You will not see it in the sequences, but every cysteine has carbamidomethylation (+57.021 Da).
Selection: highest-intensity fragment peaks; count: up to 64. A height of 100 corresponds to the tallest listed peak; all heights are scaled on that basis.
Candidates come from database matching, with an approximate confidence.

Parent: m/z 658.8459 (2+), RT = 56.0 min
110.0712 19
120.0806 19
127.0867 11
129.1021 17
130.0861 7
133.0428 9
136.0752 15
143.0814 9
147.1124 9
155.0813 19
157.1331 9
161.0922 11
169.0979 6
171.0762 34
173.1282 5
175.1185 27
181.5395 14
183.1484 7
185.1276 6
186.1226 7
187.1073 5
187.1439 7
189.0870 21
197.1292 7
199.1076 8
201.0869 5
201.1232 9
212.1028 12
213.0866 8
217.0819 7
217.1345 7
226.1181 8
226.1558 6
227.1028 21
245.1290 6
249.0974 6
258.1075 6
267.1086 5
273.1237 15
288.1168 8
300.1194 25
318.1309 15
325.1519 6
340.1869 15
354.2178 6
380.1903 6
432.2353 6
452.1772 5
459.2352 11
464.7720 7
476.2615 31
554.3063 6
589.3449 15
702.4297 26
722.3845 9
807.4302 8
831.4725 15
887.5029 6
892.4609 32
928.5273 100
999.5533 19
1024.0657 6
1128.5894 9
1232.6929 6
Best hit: TSEAPELLPGFR
Chance of being right: 99%
Modifications: none; Chemical formula: C59H93N15O19; Calculated monoisotopic mass: 1315.6772 Da; Mass error: +0.0 ppm; Matched intensity: 59%; Backbone bonds with an ion: 8 of 11; Protein: Lipolysis-stimulated lipoprotein receptor (Lsr, Q99KG5); Neutral mass: 1315.677 Da; Residues the ladder does not order: T1-S2, P9-F11
Fragment annotation: y8 (928.5273), b2-H2O (171.0762), y4 (476.2615), y1 (175.1185), y6 (702.4297), b3-H2O (300.1194), b2 (189.0870), PE internal (227.1028), y9 (999.5533), Imm-F (120.0806), PG internal (155.0813), b3 (318.1309), PEL internal (340.1869), y7 (831.4725), y5 (589.3449), PG-CO internal (127.0867), y4-NH3 (459.2352), a2 (161.0922), y10 (1128.5894), PE-CO internal (199.1076), SEA internal (288.1168), SE internal (217.0819), y8 2+ (464.7720), AP internal (169.0979), EA internal (201.0869)

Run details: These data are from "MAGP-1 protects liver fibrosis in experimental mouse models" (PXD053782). Taxonomy: Mus musculus. The sample: material: liver extracellular matrix scaffold; genotype: wild type (Mfap2+/+ littermate); treatment: carbon tetrachloride (CCl4) injection; time: 8 weeks of CCl4; extract: decellularized insoluble matrix, in-solution digest. Protease for the digest: trypsin. Fragmentation was carried out by HCD, with LTQ Orbitrap Elite as the instrument.